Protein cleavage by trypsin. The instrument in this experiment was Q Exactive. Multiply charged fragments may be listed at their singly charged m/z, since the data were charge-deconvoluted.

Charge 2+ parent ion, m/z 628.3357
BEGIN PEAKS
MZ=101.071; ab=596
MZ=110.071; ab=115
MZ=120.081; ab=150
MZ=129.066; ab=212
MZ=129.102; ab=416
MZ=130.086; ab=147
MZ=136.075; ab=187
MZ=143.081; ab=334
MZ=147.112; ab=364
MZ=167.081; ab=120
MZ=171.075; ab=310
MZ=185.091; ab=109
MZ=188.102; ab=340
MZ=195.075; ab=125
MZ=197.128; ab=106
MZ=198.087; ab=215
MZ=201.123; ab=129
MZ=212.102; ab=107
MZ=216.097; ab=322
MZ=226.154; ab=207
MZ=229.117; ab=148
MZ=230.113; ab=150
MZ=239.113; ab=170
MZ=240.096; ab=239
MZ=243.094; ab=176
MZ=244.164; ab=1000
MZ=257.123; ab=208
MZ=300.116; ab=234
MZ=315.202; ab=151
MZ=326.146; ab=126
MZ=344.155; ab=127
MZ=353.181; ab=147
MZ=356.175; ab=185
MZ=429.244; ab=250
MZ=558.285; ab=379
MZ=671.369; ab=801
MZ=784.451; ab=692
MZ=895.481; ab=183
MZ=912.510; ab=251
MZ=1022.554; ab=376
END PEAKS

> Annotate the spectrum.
{"y1+ +K": 147.112, "y2+ +P": 244.164, "y3+ +A": 315.202, "y4+ +N": 429.244, "y5+ +E": 558.285, "y6+ +L": 671.369, "y7+ +I": 784.451, "y8+ +Q": 912.510, "b2+ +NT": 216.097, "b3+ +Q": 344.155, "y1-H2O+": 129.102, "y1-NH3+": 130.086, "y2-H2O+": 226.154, "y8-NH3+": 895.481, "y9-H2O+": 1022.554, "b2-H2O+": 198.087, "b3-H2O+": 326.146, "a2+": 188.102, "internal-TQ-H2O": 212.102, "internal-TQ": 230.113, "internal-QQ": 257.123, "immonium Q": 101.071}

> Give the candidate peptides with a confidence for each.
1. NTQQILENAPK [very high, 99%]

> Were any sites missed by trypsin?
Zero.

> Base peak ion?
The ion at m/z 244.164 is y2+, corresponding to the last 2 residues (PK), charge 1+.

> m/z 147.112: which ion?
The m/z 147.112 peak is y1+, meaning the last residue (K), charge 1+.

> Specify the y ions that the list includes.
y1, y2, y3, y4, y5, y6, y7 and y8.